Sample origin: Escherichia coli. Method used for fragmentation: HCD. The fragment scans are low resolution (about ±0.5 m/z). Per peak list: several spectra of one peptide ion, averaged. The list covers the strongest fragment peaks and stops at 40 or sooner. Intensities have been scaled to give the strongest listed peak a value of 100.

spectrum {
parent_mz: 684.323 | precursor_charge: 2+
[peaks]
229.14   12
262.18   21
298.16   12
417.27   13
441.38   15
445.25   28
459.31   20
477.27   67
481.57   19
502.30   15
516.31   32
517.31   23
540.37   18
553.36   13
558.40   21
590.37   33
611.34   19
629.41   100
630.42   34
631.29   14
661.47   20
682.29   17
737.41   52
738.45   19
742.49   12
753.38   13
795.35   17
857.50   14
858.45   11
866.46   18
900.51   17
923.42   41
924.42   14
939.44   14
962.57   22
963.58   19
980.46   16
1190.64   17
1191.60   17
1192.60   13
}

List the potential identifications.
Q(-17.03)WFGEFISQSR - 0.99

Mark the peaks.
262.18 = y2+ | 298.16 = b2+ | 417.27 = a3+ | 445.25 = b3+ | 459.31 = y4-H2O+ | 477.27 = y4+ | 502.30 = b4+ | 590.37 = y5+ | 631.29 = b5+ | 737.41 = y6+ | 738.45 = y6+ isotope | 866.46 = y7+ | 923.42 = y8+ | 924.42 = y8+ isotope

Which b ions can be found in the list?
b2, b3, b4 and b5.